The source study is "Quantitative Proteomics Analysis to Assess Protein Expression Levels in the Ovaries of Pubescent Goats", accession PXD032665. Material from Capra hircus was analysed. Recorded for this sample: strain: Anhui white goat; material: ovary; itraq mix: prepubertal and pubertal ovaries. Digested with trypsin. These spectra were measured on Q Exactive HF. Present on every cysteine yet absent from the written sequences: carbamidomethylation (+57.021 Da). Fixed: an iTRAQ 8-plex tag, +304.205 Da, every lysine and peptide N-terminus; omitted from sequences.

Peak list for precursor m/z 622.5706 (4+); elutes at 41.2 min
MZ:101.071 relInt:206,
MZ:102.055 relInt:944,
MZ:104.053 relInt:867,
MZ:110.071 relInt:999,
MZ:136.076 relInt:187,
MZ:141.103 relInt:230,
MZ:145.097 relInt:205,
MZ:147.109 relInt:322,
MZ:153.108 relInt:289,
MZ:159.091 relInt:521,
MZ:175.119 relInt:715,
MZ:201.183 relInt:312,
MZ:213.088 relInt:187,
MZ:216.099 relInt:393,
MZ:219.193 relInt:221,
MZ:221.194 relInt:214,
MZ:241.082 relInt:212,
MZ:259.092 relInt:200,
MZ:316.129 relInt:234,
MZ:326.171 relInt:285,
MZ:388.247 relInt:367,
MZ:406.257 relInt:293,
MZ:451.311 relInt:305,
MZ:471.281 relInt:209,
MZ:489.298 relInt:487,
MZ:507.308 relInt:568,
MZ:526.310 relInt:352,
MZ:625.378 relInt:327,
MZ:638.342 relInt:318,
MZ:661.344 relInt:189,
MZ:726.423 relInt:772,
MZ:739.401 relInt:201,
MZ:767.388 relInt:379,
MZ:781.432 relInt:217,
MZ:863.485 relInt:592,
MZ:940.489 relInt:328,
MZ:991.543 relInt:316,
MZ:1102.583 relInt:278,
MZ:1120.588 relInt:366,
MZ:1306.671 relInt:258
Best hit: TTMEETAIWEQHTVTLHR
ID confidence: 99%
Modifications: only the fixed ones; Molecular formula: C101[13C]7H171N30[15N]O34S; Calculated monoisotopic mass: 2486.2531 Da; Error: +0.1 ppm; Bonds covered: 11 of 17; Cleavage: one end was not made by the enzyme; Residues whose order the peaks leave open: M3-E4, E5-I8, T15-H17
Annotation: imm. H = 110.07 | imm. E = 102.06 | imm. M = 104.05 | y6 = 726.42 | y1 = 175.12 | y7 = 863.49 | b2 = 507.31 | imm. W = 159.09 | b2-H2O = 489.30 | b4 = 767.39 | y9 = 1120.59 | y4 = 526.31 | y5 = 625.38 | y8 = 991.54 | b1 = 406.26 | y9-H2O = 1102.58 | y10 = 1306.67 | int. WE = 316.13 | int. EE-H2O = 241.08 | imm. Q = 101.07 | a4 = 739.40 | int. EE = 259.09